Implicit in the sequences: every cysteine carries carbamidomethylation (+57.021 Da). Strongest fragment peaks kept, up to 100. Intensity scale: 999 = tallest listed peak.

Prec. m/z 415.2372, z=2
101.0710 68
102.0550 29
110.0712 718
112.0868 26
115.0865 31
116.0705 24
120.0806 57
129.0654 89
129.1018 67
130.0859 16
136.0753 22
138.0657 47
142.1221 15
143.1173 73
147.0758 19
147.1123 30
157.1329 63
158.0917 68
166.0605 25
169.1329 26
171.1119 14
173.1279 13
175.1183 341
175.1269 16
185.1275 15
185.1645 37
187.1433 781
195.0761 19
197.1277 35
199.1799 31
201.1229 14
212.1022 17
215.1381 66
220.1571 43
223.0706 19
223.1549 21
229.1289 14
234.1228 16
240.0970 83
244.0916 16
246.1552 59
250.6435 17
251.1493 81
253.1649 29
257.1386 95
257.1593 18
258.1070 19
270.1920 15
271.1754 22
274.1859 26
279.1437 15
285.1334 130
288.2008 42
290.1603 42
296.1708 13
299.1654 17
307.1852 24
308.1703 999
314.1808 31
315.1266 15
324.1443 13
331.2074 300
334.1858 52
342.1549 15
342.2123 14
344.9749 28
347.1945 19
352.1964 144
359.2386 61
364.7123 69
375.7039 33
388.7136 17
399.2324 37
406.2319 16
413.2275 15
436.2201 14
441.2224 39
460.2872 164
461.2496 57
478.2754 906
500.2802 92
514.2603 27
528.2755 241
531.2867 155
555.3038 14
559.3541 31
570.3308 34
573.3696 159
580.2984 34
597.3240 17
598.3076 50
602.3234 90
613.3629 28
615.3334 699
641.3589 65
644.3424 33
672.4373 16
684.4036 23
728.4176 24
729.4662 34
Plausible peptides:
  TIHFGVR (uncertain, 50%)
  TLHFGVR (uncertain, 50%)
These differ only by I and L, which have the same mass.
Peak annotations for the first candidate: y1 175.1183 | y2 274.1859 | y3 331.2074 | y4 478.2754 | y5 615.3334 | y5(2+) 308.1703 | y6 728.4176 | y6(2+) 364.7123 | b2 215.1381 | b3 352.1964 | y1-NH3 158.0917 | y2-NH3 257.1593 | y3-NH3 314.1808 | y4-NH3 461.2496 | y5-NH3 598.3076 | b2-H2O 197.1277 | b3-H2O 334.1858 | a2 187.1433 | parent-H2O(2+) 406.2319 | IH-CO internal 223.1549 | IH internal 251.1493 | HF-CO internal 257.1386 | HF internal 285.1334 | HFG internal 342.1549 | HFGV internal 441.2224 | imm(H) 110.0712 | imm(R-NH3) 112.0868 | imm(F) 120.0806

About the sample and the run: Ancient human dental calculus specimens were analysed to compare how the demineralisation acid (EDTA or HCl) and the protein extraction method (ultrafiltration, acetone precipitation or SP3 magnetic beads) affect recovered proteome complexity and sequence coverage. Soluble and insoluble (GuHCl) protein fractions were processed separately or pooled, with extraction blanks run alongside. The sample: organism: Homo sapiens; material: ancient dental calculus; protein fraction: insoluble (GuHCl). The enzyme used for digestion was trypsin.